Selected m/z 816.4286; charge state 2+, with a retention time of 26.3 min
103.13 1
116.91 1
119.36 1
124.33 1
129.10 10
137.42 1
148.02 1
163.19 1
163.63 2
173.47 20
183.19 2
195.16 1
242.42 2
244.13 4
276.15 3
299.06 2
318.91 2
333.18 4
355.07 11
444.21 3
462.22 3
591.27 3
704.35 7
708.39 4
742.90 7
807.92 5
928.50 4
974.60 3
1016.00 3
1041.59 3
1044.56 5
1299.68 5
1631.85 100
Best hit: SEDKKNIILEEGKE - near certain
PTMs: none | Elemental formula: C69H118N18O27 | Mass error: +0.8 ppm | Matched intensity: 69% | Cleavages seen: 8 of 13 | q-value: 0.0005 | Protein: Cofilin-1 (CFL1, P23528) | Protein positions: 41-54
Peak assignments:
276.15,y2
333.18,y3
444.21,y4-H2O
462.22,y4
591.27,y5
704.35,y6
708.39,y12²⁺
742.90,b13²⁺
807.92,parent-NH3²⁺
928.50,b8
1041.59,b9
1044.56,y9
1299.68,b11
1631.85,parent

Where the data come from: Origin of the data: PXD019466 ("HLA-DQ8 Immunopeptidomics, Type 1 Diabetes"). The sample was taken from Homo sapiens. Sample details: material: B lymphoblastoid cells (EBV-transformed), HLA-DQ8 immunopurified peptides; extract: anti-HLA-DQ immunoaffinity, acid elution. No protease digestion was performed before the peptides were measured. The data come from Orbitrap Fusion.